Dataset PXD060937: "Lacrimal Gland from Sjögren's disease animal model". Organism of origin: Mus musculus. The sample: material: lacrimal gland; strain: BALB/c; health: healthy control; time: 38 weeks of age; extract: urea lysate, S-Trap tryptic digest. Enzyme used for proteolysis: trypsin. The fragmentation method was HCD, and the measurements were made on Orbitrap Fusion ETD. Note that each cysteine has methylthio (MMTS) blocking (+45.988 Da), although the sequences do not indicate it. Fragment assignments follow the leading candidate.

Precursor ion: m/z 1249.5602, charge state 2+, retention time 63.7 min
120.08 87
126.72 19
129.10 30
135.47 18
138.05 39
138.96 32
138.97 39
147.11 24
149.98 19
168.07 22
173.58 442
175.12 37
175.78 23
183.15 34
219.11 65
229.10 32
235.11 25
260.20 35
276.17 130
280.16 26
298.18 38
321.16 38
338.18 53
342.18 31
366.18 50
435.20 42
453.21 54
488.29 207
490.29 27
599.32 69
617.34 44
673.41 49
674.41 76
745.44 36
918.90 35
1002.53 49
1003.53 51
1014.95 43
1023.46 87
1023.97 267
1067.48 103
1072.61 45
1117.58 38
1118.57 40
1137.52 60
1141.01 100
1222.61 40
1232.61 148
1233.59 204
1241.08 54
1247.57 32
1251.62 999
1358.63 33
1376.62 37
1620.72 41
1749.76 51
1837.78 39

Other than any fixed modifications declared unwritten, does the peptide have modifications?
Negative.

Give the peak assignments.
mz,ion
147.11,y1+
260.20,y2+
488.29,y4+
617.34,y5+
745.44,y6+
1002.53,y8+
1117.58,y9+
1023.46,y17++
219.11,b2+
366.18,b3+
453.21,b4+
129.10,y1-H2O+
599.32,y5-H2O+
1358.63,y11-NH3+
1014.95,y17-NH3++
435.20,b4-H2O+
338.18,a3+
280.16,internal-SPL-H2O
298.18,internal-SPL
120.08,immonium F
1003.53,y8+ isotope

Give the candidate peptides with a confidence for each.
FAFSPLSEEDEEDEQKEPMLK (confidence 90%)

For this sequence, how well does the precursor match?
Calculation gives m/z 1249.5676, hence an error of -5.9 ppm.

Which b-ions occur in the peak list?
b2, b3 and b4.

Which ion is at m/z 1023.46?
For m/z 1023.46, the assignment is y17++: the last 17 residues (PLSEEDEEDEQKEPMLK), charge 2+.

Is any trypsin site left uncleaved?
The chain stayed uncut after K16, which makes 1.